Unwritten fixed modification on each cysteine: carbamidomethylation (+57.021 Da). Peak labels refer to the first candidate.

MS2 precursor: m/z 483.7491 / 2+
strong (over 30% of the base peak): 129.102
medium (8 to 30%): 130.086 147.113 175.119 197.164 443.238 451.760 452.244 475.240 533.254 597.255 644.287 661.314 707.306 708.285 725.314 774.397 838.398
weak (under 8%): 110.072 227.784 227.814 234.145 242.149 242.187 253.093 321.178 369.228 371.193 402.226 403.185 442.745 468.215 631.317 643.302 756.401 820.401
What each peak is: 147.11 y1+ +K; 234.15 y2+ +S; 321.18 y3+ +S; 468.22 y4+ +M[Oxidation]; 597.26 y5+ +E; 725.31 y6+ +Q; 838.40 y7+ +L; 242.19 b2+ +KL; 129.10 y1-H2O+; 130.09 y1-NH3+; 533.25 y5-CH4SO+; 661.31 y6-CH4SO+; 707.31 y6-H2O+; 708.29 y6-NH3+; 774.40 y7-CH4SO+; 475.24 precursor-NH3++; 371.19 LQE internal
Suggested sequence: KLQEM[Oxidation]SSK [very strong]
Modifications: oxidation on M5; Calculated mass: 965.4852 Da; Cleavages seen: 7 of 7; Protein's organism: Mus musculus; Neutral mass: 965.484 Da

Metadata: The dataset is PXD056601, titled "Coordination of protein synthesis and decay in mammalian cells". The analysed material came from Mus musculus. Proteolysis was carried out with trypsin. Instrument and fragmentation method: Orbitrap Exploris 480, HCD.